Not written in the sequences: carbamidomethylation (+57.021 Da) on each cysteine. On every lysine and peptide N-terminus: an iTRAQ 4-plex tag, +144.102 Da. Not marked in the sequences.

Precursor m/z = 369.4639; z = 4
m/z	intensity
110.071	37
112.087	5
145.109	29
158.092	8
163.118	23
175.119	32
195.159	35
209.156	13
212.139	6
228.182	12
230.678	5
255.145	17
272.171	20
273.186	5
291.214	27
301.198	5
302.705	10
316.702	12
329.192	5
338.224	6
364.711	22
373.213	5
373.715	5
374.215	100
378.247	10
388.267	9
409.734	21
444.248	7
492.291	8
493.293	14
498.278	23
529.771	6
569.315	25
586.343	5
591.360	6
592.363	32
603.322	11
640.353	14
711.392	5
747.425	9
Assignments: y1 +R = 175.119, y2 +P = 272.171, y5 +ASR = 586.343, y6^2 +A = 329.192, y7^2 +A = 364.711, y11^2 = 529.771, b1^2 +K = 209.156, b3^2 +AG = 273.186, b4^2 +S = 316.702, b5 +D = 747.425, b5^2 = 374.215, b6^2 +A = 409.734, y1-NH3 = 158.092, y2-NH3 = 255.145, y4-NH3 = 498.278, y5-NH3 = 569.315, y6-NH3 = 640.353, y7-NH3 = 711.392, imm R-NH3 = 112.087, whole tag = 145.109
Putative IDs:
1. KAGSDAAASRPR	secure, 99%
Elemental formula: C55[13C]6H107N21[15N]2O19; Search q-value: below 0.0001; From protein: Large ribosomal subunit protein eL6 (Rpl6, P47911); Location: 18-29; Residues whose order the peaks leave open: A2-G3, A8-R10

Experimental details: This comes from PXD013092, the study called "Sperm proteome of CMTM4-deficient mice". The specimen is from Mus musculus. Digestion: trypsin. The spectra were recorded on Q Exactive.